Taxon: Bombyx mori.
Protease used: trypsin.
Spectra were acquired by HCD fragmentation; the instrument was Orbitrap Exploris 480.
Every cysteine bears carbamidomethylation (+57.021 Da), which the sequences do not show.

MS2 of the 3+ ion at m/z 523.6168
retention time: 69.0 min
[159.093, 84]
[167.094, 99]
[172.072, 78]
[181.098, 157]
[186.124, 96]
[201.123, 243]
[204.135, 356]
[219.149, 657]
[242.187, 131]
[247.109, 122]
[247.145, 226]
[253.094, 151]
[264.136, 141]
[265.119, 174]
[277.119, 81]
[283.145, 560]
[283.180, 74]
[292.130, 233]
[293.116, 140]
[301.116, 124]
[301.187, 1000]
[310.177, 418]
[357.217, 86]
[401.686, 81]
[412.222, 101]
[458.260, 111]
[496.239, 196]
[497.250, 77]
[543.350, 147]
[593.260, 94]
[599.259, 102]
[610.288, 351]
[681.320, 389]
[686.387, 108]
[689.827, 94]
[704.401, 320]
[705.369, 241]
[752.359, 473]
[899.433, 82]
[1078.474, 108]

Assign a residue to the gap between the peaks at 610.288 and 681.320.
The difference is 71.032, which corresponds to alanine (A), residue mass 71.037.

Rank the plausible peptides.
FVLKDTIAANGEYK
Conf.: near certain, 99%

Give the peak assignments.
  219.149 a2
  247.145 b2
  301.116 NGE internal
  310.177 y2
  357.217 LKD internal
  458.260 LKDT internal
  496.239 y4
  593.260 y5-NH3
  610.288 y5
  681.320 y6
  686.387 b6-H2O
  704.401 b6
  752.359 y7

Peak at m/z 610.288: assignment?
The identity of the m/z 610.288 peak is y5: the last 5 residues (NGEYK), charge 1+.

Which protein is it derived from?
Apolipophorins (A0A8R2AHC4), residues 1424 to 1437 (not unique: other genes encoding it, 2).

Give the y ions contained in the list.
y2, y4, y5, y6 and y7.